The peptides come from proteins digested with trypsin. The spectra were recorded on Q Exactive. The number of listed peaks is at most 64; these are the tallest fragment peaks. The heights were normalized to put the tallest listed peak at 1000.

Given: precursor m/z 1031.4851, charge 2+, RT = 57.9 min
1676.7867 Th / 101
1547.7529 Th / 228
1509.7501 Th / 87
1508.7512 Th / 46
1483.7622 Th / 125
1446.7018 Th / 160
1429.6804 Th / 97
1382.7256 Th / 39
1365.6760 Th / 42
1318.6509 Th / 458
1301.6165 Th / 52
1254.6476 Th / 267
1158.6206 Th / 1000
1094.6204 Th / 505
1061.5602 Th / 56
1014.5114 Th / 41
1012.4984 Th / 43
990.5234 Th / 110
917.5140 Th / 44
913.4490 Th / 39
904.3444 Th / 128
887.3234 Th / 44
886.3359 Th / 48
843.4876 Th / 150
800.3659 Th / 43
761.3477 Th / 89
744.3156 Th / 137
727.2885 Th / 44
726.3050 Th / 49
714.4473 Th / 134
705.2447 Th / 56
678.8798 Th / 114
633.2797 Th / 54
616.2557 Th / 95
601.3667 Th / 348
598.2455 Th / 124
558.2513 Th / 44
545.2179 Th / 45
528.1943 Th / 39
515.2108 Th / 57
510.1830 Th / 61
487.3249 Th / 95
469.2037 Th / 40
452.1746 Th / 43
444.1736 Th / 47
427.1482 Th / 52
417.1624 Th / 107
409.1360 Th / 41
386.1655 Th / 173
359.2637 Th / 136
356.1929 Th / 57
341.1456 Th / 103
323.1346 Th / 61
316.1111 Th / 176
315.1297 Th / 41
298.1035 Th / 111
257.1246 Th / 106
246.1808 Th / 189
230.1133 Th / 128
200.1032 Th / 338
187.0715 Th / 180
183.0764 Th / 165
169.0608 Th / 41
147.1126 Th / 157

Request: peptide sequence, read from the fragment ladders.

The precursor, m/z 1031.4851 with charge state 2+, has neutral mass 2060.956 Da.

y series, C-terminal residue first, counted from water plus a proton (19.018):
y1 147.1126: +128.0948 = K
y2 246.1808: +99.0682 = V
y3 359.2637: +113.0829 = L/I
y4 487.3249: +128.0612 = Q
y5 601.3667: +114.0418 = N
y6 714.4473: +113.0806 = L/I
y7 843.4876: +129.0403 = E
y8 990.5234: +147.0358 = M(+15.99)
y9 1061.5602: +71.0368 = A
y10 1158.6206: +97.0604 = P
y11 1318.6509: +160.0303 = C(+57.02)
y12 1446.7018: +128.0509 = Q
y13 1547.7529: +101.0511 = T
y14 1676.7867: +129.0338 = E
Mass difference, last y ion to MH+: 385.18 = a gap of unknown composition

b series read N-terminus first; origin at a proton (1.007):
b2 200.1032: +199.0959 = a mass that would fit A + Q
b3 257.1246: +57.0214 = G
b4 386.1655: +129.0409 = E
b5 515.2108: +129.0453 = E
b6 616.2557: +101.0449 = T
b7 744.3156: +128.0599 = Q
b8 904.3444: +160.0288 = C(+57.02)

Putting the steps together: [199.0959]GEETQC[Carbamidomethyl]PAM[Oxidation]ELNQLVK. This is not a full sequence. Leu and Ile weigh the same, so both are written L.

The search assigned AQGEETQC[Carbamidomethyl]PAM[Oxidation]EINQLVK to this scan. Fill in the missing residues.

199.0959 Da is AQ, whose residues add up to 199.096.
Its calculated mass is 2060.951 Da, and the precursor gives 2060.956.

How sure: 0.99
Interpreted peaks: y1 = 147.1126; y2 = 246.1808; y3 = 359.2637; y4 = 487.3249; y5 = 601.3667; y6 = 714.4473; y7 = 843.4876; y8 = 990.5234; y9 = 1061.5602; y10 = 1158.6206; y11 = 1318.6509; y12 = 1446.7018; y13 = 1547.7529; y14 = 1676.7867; b2 = 200.1032; b3 = 257.1246; b4 = 386.1655; b5 = 515.2108; b6 = 616.2557; b7 = 744.3156; b8 = 904.3444; y10-CH4SO = 1094.6204; y11-CH4SO = 1254.6476; y11-NH3 = 1301.6165; y12-NH3 = 1429.6804; y13-CH4SO = 1483.7622; b2-NH3 = 183.0764; b6-H2O = 598.2455; b7-H2O = 726.3050; b7-NH3 = 727.2885; b8-H2O = 886.3359; b8-NH3 = 887.3234; GE-H2O internal = 169.0608; GE internal = 187.0715; TQ internal = 230.1133; GEE-H2O internal = 298.1035; QGE internal = 315.1297; GEE internal = 316.1111; INQ internal = 356.1929; GEET internal = 417.1624; QGEE internal = 444.1736